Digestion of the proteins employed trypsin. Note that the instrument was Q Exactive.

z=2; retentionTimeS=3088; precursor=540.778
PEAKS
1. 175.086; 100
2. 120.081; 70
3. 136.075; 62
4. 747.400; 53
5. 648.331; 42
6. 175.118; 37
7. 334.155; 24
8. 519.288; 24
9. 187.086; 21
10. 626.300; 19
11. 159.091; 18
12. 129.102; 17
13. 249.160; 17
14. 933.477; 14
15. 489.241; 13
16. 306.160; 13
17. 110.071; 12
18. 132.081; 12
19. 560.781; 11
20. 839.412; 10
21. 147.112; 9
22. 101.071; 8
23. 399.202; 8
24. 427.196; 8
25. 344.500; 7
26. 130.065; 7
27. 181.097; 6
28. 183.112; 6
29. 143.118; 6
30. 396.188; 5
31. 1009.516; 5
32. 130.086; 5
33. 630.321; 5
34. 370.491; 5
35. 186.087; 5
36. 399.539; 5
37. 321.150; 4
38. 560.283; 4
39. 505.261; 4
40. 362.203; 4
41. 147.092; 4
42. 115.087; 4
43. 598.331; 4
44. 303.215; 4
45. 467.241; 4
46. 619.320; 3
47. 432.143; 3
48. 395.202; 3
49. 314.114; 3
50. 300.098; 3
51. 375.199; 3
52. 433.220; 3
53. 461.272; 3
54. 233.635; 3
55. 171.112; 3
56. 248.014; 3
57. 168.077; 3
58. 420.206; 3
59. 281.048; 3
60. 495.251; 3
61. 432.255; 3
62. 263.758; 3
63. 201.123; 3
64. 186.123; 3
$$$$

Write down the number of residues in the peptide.
Residue count: 8.

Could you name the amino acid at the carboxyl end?
R (arginine).

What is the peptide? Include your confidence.
#1 FWVESEKR - confident, 99%

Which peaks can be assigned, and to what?
120.081 = imm(F), 159.091 = imm(W), 175.118 = y1+, 303.215 = y2+, 306.160 = a2+, 334.155 = b2+, 432.255 = y3+, 433.220 = b3+, 467.241 = y7++, 519.288 = y4+, 630.321 = y5-H2O+, 648.331 = y5+, 747.400 = y6+, 933.477 = y7+

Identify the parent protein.
Large ribosomal subunit protein bL28 (rpmB, P0A7M4, Escherichia coli), residues 38 to 45.

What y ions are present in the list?
y1, y2, y3, y4, y5, y6 and y7.

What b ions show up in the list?
b2 and b3.